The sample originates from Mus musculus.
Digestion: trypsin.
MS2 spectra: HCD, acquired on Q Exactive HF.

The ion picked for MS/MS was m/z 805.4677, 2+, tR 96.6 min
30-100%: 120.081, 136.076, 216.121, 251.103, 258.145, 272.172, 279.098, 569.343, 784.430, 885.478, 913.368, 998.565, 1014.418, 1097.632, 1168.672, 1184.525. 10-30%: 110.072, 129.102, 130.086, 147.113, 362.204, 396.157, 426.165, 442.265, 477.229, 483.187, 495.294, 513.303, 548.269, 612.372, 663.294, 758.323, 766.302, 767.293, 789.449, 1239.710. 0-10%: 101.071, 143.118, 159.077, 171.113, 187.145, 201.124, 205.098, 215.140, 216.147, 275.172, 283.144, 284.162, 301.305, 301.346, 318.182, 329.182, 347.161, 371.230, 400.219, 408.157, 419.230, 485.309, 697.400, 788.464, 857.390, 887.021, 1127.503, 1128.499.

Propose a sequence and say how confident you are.
1. TGVLAAVLTSQPSIPR | 99%

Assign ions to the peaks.
  101.07 Imm-Q
  159.08 b2
  258.15 b3
  272.17 y2
  371.23 b4
  442.27 b5
  485.31 a6
  495.29 b6-H2O
  513.30 b6
  569.34 y5
  612.37 b7
  697.40 y6
  784.43 y7
  885.48 y8
  998.57 y9
  1097.63 y10
  1168.67 y11
  1239.71 y12
Probably co-isolated: DYFGLTFCDADSQK/2 at m/z 805.35, with y1 147.11, y2 275.17, b2 279.10, y3 362.20, b3 426.17, y4 477.23, b4 483.19, y5 548.27, y6 663.29, y7 766.30, y8 913.37, y9 1014.42, y10 1127.50, y11 1184.53